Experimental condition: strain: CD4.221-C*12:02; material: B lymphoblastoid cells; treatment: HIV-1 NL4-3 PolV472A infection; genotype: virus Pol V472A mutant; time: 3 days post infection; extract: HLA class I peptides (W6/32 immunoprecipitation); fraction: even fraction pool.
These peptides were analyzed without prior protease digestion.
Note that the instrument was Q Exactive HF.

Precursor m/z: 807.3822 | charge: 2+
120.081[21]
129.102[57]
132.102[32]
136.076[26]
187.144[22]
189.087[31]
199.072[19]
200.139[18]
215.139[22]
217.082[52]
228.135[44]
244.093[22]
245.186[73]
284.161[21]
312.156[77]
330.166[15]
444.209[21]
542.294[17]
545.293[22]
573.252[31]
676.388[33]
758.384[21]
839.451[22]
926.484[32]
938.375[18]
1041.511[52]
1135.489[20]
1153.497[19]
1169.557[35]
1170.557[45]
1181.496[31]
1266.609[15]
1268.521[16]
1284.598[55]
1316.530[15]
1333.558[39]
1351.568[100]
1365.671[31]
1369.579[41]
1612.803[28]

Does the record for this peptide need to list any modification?
No.

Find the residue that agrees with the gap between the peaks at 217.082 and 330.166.
A difference of 113.084 is observed; it matches leucine or isoleucine (L/I), residue mass 113.084.

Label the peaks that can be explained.
132.102 → y1
136.076 → Imm-Y
187.144 → int. TL-CO
189.087 → a2
199.072 → b2-H2O
200.139 → int. LN-CO
215.139 → int. TL
217.082 → b2
228.135 → int. LN
244.093 → int. NE
245.186 → y2
312.156 → b3-H2O
330.166 → b3
444.209 → b4
573.252 → b5
676.388 → y6
839.451 → y7
926.484 → y8
938.375 → b8
1041.511 → y9
1153.497 → a10
1170.557 → y10
1181.496 → b10
1268.521 → b11
1284.598 → y11
1351.568 → b12-H2O
1369.579 → b12

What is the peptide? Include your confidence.
DTLNEDSYKDSTLI [99%]

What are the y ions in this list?
y1, y2, y6, y7, y8, y9, y10 and y11.

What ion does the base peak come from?
Peak at m/z 1351.568, assigned b12-H2O: the first 12 residues (DTLNEDSYKDST), charge 1+ after loss of water.

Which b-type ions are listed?
b2, b3, b4, b5, b8, b10, b11 and b12.

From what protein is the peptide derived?
14-3-3 protein eta (YWHAH, Q04917, Homo sapiens), residues 209 to 222 (other genes whose proteins hold it: 2).